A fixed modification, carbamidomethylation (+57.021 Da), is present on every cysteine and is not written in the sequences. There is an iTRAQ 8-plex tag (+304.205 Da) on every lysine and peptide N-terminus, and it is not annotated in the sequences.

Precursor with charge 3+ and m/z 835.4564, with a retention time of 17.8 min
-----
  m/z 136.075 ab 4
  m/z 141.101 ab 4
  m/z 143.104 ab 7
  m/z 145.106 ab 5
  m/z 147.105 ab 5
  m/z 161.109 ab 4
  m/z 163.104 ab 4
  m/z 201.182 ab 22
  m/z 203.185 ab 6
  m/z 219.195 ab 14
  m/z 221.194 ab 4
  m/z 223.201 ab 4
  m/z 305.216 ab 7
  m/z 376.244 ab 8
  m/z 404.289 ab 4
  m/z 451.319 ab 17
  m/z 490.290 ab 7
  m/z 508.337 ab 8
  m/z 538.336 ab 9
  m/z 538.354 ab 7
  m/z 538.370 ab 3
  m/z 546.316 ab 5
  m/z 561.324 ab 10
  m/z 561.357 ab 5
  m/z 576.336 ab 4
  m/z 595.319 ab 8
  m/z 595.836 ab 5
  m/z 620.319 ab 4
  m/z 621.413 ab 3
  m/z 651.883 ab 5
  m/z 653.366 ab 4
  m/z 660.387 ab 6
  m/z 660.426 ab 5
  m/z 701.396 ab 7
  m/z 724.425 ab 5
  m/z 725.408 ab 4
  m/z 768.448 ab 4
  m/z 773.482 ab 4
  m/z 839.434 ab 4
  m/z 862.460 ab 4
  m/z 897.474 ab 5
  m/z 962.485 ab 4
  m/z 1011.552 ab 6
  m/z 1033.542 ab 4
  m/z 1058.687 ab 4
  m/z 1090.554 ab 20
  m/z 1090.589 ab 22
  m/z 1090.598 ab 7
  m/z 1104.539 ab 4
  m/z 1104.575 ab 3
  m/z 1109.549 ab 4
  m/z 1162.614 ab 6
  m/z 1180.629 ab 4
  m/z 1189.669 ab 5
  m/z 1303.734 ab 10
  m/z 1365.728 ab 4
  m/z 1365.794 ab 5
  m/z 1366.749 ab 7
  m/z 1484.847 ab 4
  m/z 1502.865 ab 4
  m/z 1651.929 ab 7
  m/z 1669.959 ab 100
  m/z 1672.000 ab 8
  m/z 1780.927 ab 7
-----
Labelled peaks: 136.075 -> immonium Y | 451.319 -> y1 | 538.354 -> y2 | 576.336 -> b2 | 595.319 -> b8++ | 651.883 -> b9++ | 653.366 -> y3 | 701.396 -> b10++ | 724.425 -> y4 | 839.434 -> y5 | 862.460 -> b5 | 1090.589 -> b7 | 1189.669 -> b8 | 1484.847 -> b11-H2O | 1502.865 -> b11 | 1780.927 -> b13
Possible identities:
  RDGQTLN[Deamidated]VLVTYDAN[Deamidated]SK: 95%
Mods: deamidation on N7 and deamidation on N15; Explained intensity: 22%; Backbone bonds with an ion: 12 of 16; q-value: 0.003; Order taken from the database: R1-D2, G3-T5, L6-N7

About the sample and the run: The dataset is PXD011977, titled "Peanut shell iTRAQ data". Sample from Arachis hypogaea. Sample details: run type: fraction series; material: shell; extract: high-pH reversed-phase peptide fraction; itraq channels: mixed treatment conditions. Digested with trypsin. Mass spectrometer: TripleTOF 5600.